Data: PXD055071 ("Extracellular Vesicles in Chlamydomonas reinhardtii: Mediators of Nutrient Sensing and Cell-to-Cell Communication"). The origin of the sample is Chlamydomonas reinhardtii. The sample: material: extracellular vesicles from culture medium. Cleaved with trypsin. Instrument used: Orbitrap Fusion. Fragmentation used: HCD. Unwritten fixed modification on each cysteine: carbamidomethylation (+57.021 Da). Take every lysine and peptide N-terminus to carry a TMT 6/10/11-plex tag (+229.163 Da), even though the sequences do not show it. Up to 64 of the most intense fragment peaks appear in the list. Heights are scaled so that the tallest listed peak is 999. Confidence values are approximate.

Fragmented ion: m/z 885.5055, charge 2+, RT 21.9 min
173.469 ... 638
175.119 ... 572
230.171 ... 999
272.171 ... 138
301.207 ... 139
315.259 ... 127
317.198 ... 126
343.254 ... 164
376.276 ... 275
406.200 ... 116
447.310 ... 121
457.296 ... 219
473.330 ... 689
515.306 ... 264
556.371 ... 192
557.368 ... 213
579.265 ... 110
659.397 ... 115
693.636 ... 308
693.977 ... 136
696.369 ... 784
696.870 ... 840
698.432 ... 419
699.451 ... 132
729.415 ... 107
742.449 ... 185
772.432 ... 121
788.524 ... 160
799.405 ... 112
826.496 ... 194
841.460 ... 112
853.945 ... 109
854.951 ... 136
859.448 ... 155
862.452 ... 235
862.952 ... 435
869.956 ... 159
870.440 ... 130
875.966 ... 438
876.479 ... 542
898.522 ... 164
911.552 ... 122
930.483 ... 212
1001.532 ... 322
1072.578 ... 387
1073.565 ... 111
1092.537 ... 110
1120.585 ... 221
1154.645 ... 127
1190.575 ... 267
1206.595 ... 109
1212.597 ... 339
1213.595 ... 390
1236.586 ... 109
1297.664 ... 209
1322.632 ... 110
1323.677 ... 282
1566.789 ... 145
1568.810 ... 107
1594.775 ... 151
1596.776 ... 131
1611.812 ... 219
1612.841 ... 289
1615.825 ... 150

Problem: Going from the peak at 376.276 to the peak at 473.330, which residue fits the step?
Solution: They sit 97.054 apart, and that matches proline (P) (residue mass 97.053).

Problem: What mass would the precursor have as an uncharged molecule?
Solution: 1768.996 Da, where the mass equals 2 times (m/z − 1.00728).

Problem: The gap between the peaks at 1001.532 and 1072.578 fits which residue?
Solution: A gap of 71.046 fits alanine (A), residue mass 71.037.

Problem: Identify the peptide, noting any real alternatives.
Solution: {"IGDICAAAAPQPK": 0.99}

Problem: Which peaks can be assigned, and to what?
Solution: cleaved tag = 230.17, a1 = 315.26, b1 = 343.25, y1 = 376.28, y2 = 473.33, b3 = 515.31, y4 = 698.43, b6-18 = 841.46, b6 = 859.45, y7 = 911.55, b7 = 930.48, b8 = 1001.53, b9 = 1072.58, b11 = 1297.66